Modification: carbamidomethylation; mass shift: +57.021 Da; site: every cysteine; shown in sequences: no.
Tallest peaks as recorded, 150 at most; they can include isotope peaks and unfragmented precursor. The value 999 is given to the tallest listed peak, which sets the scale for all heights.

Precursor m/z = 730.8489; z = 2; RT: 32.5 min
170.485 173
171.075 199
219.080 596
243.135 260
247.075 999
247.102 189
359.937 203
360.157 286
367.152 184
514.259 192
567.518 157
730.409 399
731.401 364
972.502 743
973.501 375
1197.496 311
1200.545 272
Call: DMLEPDESLIGNK, probability 0.90
Mods: none; Chemical formula: C61H101N15O24S; Calculated mass: 1459.6865 Da; Precursor error: -2.2 ppm; Bond coverage: 4 of 12; Stretches of unproven order: D1-M2, P5-G11, N12-K13
Annotated peaks:
mz,ion
972.502,y(9)
247.075,b(2)
360.157,b(3)
1200.545,b(11)
219.080,a(2)
243.135,LE internal
973.501,y(9) isotope

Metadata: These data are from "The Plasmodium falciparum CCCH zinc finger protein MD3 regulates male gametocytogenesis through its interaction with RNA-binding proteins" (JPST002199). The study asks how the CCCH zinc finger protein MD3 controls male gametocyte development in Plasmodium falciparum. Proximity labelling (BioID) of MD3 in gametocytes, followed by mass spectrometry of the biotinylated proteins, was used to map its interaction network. Conditions of this sample: organism: Plasmodium falciparum. Protease for the digest: trypsin. Peptide fragmentation: HCD.